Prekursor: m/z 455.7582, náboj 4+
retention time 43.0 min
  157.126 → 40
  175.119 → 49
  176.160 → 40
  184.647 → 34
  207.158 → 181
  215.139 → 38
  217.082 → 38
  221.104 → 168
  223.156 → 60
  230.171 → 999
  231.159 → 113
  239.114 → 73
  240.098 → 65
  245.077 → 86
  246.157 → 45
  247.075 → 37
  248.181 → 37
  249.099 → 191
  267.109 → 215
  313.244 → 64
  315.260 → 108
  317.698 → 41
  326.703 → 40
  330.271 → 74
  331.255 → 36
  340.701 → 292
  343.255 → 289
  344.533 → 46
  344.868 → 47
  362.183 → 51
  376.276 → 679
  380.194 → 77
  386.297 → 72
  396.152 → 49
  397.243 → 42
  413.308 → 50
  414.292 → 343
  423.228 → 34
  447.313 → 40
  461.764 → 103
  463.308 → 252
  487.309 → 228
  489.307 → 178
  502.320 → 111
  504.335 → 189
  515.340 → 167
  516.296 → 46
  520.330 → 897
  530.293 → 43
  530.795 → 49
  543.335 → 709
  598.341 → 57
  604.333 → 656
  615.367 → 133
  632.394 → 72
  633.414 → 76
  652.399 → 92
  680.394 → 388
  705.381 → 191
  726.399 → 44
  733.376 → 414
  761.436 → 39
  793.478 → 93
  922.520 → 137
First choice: [TMT6plex]-LAEHIEHEQQK[TMT6plex] - 99%
Modified residues: a TMT 6/10/11-plex tag on the N-terminus and a TMT 6/10/11-plex tag on K11 | Chemical formula: C74[13C]8H132N20[15N]2O24 | Theoretical neutral mass: 1818.9994 Da | Error: +2.4 ppm | Matched intensity: 53% | Bonds covered: 10 of 10 | Precursor neutral mass: 1819.004 Da | Order not fixed by the main ion series: none
Fragment annotation: 376.28 -> y1 +K[TMT6plex] | 504.34 -> y2 +Q | 632.39 -> y3 +Q | 761.44 -> y4 +E | 343.26 -> b1 +[TMT6plex]-L | 414.29 -> b2 +A | 543.34 -> b3 +E | 680.39 -> b4 +H | 340.70 -> b4^2 | 793.48 -> b5 +I | 397.24 -> b5^2 | 922.52 -> b6 +E | 461.76 -> b6^2 | 530.29 -> b7^2 +H | 487.31 -> y2-NH3 | 615.37 -> y3-NH3 | 315.26 -> a1 | 386.30 -> a2 | 515.34 -> a3 | 652.40 -> a4 | 362.18 -> EHI-H2O internal | 380.19 -> EHI internal | 396.15 -> EHE internal | 230.17 -> whole tag | 530.80 -> b7^2 isotope

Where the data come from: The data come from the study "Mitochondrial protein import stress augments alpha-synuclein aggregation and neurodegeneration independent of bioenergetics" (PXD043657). Taxonomy: Mus musculus. Conditions of this sample: material: spinal cord, Triton X-100 insoluble fraction; extract: 0.5% Triton X-100 insoluble fraction. Cleaved with trypsin. The instrument used was Orbitrap Fusion Lumos.